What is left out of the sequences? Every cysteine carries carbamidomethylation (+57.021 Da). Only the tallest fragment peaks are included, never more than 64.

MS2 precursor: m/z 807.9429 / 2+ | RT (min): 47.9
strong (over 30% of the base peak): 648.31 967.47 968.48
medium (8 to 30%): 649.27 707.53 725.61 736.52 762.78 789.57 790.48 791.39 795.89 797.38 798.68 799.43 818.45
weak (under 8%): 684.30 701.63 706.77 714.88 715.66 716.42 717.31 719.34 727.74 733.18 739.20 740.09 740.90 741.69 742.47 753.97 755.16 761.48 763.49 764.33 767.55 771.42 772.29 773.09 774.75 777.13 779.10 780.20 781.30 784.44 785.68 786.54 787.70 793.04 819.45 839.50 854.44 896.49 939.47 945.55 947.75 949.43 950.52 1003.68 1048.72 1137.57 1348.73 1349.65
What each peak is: y6 648.31, y7 761.48, y8 818.45, b6 684.30, b7 797.38, b8 854.44, b9 967.47, b13 1348.73, b9-H2O 949.43, precursor-H2O^2+ 798.68, y6 M+1 649.27, y8 M+1 819.45, b9 M+1 968.48, b13 M+1 1349.65
Suggested sequence: ILVQDDLGLPNGLTF (0.85)
Modified residues: none
Mass error: +3.0 ppm
Matched intensity: 53%
Backbone bonds with an ion: 5 of 14
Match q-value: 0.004
Protein: Nidogen-1 (NID1, P14543)
Residues: 1102-1116
Peptide ends: one end was not made by the enzyme
Order taken from the database: I1-D6, P10-L13, T14-F15

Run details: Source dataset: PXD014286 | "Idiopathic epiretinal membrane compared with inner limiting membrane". Taxon: Homo sapiens. Sample details: material: epiretinal membrane; clinical group: idiopathic epiretinal membrane. Proteins were subjected to digestion with trypsin. Fragmentation by CID; spectra measured on Orbitrap Fusion. Low-resolution MS/MS; allow 0.5 m/z on fragment masses.